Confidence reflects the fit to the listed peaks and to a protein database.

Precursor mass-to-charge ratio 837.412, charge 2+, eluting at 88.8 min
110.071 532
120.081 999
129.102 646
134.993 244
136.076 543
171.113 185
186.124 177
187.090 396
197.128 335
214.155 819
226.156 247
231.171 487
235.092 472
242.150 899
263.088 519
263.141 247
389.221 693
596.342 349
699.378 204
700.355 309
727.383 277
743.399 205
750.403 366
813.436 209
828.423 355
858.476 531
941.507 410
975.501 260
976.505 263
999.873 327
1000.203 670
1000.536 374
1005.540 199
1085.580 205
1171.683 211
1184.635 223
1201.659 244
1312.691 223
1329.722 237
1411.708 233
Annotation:
m/z 263.141: y2
m/z 858.476: y7
m/z 1005.540: y8
m/z 1411.708: y12
m/z 263.088: b2
m/z 743.399: y6-H2O
m/z 235.092: a2
m/z 596.342: internal-PKEIQ
m/z 727.383: internal-PKEIQM
m/z 120.081: immonium F
Candidates: {"MMFSATFPKEIQML": "90%"}
Elemental formula: C76H120N16O20S3 | Monoisotopic mass: 1672.8027 Da | Share of listed intensity explained: 26% | Cleavages seen: 4 of 13 | Measured neutral mass: 1672.809 Da | Order not shown by the fragments: F3-T6, P8-Q12, M13-L14

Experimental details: The study's record names Escherichia coli and Homo sapiens. Recorded for this sample: strain: A549; material: cells. Data were acquired on peptides that had not been treated with a protease. MS2 spectra: HCD, acquired on Orbitrap Exploris 480.